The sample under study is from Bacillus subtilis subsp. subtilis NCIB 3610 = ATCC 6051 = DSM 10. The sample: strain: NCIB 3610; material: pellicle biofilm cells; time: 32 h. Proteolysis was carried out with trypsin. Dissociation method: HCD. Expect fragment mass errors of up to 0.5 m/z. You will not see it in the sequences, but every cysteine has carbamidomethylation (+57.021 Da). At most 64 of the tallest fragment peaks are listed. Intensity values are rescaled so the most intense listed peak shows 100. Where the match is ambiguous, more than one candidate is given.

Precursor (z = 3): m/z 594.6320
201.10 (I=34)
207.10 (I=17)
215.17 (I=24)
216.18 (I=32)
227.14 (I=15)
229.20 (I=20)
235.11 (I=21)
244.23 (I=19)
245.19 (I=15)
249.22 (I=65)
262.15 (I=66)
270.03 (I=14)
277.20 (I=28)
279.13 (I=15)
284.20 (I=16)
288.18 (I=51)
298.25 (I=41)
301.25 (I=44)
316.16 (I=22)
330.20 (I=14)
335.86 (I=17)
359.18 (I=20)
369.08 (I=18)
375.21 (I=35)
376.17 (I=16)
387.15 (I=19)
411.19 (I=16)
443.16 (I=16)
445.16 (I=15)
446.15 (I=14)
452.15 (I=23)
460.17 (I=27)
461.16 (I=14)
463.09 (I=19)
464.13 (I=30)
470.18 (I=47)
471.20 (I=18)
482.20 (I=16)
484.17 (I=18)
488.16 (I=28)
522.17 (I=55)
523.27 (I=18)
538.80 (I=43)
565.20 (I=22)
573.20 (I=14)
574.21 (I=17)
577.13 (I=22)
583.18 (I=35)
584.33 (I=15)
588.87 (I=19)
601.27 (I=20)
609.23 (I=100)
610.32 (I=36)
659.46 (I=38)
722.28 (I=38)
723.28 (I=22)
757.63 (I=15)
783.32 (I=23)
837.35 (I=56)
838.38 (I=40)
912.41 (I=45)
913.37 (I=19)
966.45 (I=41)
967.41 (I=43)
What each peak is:
ion	m/z
y_2	262.15
y_3	375.21
y_4	522.17
y_5	609.23
y_6	722.28
y_7	837.35
y_8	966.45
y_8^2+	484.17
b_3	288.18
b_4	387.15
b_5	488.16
b_6	601.27
b_3-H2O	270.03
b_4-H2O	369.08
b_9-H2O^2+	464.13
p-H2O^3+	588.87
y_4 iso1	523.27
y_5 iso1	610.32
y_6 iso1	723.28
Matches:
#1 TADVTLSQEDISFIDK (very high)
Modified residues: none
Chemical formula: C77H124N18O30
Calculated monoisotopic mass: 1780.8731 Da
Mass error: +0.6 ppm
Share of listed intensity explained: 38%
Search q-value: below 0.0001
Protein: Aldo-keto reductase IolS (iolS, P46336)
Measured neutral mass: 1780.874 Da